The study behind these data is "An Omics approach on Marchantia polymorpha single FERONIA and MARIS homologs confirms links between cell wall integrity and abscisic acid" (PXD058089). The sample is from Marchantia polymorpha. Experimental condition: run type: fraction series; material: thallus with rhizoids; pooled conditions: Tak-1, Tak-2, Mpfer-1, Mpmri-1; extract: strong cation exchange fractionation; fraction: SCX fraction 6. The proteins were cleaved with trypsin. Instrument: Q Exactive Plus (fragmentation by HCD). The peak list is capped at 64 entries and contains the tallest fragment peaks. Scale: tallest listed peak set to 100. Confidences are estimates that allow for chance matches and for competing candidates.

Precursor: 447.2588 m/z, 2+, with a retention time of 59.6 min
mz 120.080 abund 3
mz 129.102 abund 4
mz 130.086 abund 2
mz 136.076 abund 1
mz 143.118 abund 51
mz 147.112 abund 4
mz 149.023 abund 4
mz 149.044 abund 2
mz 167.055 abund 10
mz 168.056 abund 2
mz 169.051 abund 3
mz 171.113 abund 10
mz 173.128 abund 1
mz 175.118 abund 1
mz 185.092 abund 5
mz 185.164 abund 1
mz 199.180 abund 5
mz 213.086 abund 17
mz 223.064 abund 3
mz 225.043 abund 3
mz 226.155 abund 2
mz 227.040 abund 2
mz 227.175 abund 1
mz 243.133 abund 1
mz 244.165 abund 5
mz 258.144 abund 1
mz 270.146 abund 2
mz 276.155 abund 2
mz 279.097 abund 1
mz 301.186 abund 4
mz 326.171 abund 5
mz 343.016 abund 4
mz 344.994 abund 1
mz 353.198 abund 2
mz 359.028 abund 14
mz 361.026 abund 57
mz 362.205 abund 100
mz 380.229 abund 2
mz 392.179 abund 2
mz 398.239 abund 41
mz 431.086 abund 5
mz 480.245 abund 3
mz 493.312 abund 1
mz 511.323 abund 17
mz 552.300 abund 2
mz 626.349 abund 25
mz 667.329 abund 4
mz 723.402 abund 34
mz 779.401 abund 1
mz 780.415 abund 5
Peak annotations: 147.112 [y1], 244.165 [y2], 301.186 [y3], 398.239 [y4], 511.323 [y5], 626.349 [y6], 723.402 [y7], 362.205 [y7^2], 171.113 [b2], 129.102 [y1-H2O], 130.086 [y1-NH3], 226.155 [y2-H2O], 380.229 [y4-H2O], 353.198 [y7-H2O^2], 143.118 [a2], 185.092 [internal PD-CO], 213.086 [internal PD], 326.171 [internal LPD], 480.245 [internal PDIPG]
Candidate: GLPDIPGPK (0.99)
Modifications: none
Calculated monoisotopic mass: 892.5018 Da
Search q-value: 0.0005
From protein: TPM domain-containing protein (AXG93_1842s1090, A0A176WGG9)
Protein positions: 215-223
Protein's organism: Marchantia polymorpha
Neutral mass: 892.503 Da